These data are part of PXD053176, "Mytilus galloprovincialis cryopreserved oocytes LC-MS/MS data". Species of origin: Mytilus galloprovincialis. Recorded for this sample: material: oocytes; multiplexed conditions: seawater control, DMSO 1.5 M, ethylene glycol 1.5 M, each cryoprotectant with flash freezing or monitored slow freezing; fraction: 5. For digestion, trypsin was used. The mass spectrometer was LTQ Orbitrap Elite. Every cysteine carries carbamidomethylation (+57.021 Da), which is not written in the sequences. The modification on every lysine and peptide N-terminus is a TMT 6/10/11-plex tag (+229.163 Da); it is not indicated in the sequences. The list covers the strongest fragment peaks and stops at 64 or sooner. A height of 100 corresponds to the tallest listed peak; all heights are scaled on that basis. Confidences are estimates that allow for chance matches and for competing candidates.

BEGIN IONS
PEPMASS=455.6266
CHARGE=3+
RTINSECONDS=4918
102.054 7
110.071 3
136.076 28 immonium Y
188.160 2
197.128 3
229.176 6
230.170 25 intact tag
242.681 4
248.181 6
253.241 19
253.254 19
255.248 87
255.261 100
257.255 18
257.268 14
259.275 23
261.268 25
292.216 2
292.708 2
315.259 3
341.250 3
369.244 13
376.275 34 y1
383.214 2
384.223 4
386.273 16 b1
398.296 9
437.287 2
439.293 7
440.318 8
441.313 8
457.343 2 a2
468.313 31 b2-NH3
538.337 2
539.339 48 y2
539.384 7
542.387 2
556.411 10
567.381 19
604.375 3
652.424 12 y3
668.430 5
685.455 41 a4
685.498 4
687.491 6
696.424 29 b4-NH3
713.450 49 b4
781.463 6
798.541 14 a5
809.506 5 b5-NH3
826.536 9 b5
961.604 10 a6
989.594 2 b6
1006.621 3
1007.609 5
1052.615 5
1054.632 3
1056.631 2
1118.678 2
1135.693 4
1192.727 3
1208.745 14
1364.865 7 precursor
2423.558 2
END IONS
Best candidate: RVLN(deam)LYK 0.95
PTMs: deamidation on N4
Chemical formula: C58[13C]8H111N13[15N]2O15
Error: -1.0 ppm
Matched intensity: 42%
Bonds covered: 4 of 6
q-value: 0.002
Protein match: NADH dehydrogenase [ubiquinone] 1 alpha subcomplex subunit 6 (MGAL_10B086371, A0A8B6HE36)
Residues: 31-37
Precursor neutral mass: 1363.858 Da
Order not fixed by the main ion series: V2-N4